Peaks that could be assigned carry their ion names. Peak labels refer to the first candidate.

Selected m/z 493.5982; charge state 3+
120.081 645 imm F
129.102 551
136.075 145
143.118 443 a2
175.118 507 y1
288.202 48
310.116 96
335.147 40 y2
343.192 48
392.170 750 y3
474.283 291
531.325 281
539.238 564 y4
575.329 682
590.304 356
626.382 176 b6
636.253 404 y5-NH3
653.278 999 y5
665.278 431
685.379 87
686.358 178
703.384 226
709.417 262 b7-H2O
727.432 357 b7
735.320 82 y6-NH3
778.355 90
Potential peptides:
* GLLKDVTVNFGC[+57.0215]R, 99%
Modifications: carbamidomethylation on C12 | Precursor mass error: +1.1 ppm | Backbone bonds with an ion: 7 of 12 | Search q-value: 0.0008 | Protein's organism: Pseudomonas putida | Measured neutral mass: 1477.773 Da | Order taken from the database: G1-V6
Looks chimeric with: KYDEELQTWLR [z=3] - y2 at 288.202 | y3 at 474.283 | y4 at 575.329 | b5 at 665.278 | y5 at 703.384 | b6 at 778.355

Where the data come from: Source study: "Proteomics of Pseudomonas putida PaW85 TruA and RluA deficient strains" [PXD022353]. The sample derives from Pseudomonas putida KT2440. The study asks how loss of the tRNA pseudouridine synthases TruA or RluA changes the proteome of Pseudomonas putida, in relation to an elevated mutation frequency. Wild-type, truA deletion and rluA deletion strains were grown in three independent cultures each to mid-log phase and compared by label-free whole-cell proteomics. Recorded for this sample: strain: PaW85 (KT2440 isogenic); material: whole cells; genotype: rluA deletion; medium: M9 glucose + casamino acids; time: mid-log phase. Proteins were proteolysed with trypsin. Recorded on LTQ Orbitrap XL.